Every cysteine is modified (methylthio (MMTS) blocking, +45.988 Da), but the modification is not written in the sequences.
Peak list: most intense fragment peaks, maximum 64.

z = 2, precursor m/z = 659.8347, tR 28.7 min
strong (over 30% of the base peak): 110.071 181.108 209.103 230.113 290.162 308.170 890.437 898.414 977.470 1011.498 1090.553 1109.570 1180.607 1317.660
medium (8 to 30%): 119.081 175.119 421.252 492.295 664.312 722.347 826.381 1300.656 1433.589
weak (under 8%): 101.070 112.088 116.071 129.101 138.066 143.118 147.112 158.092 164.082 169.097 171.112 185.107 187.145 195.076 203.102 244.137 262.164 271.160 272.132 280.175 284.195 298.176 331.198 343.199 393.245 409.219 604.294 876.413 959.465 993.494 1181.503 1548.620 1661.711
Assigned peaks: 110.071 -> Imm-H; 112.088 -> Imm-R-NH3; 143.118 -> int. AV-CO; 158.092 -> y1-NH3; 171.112 -> int. AV; 175.119 -> y1; 181.108 -> a2; 209.103 -> b2; 280.175 -> a3; 290.162 -> b3-H2O; 308.170 -> b3; 421.252 -> b4; 492.295 -> b5; 664.312 -> y6; 898.414 -> y8; 993.494 -> y9-H2O; 1011.498 -> y9
Rank 1: HAVLAYGSMVN[Deamidated]R
Certainty: tentative
Observed mass: 1317.655 Da

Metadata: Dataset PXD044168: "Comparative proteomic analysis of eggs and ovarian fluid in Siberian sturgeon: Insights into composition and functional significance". The sample comes from Acipenser baerii. Proteins were subjected to digestion with trypsin. Tandem mass spectra were obtained on Orbitrap Exploris 480.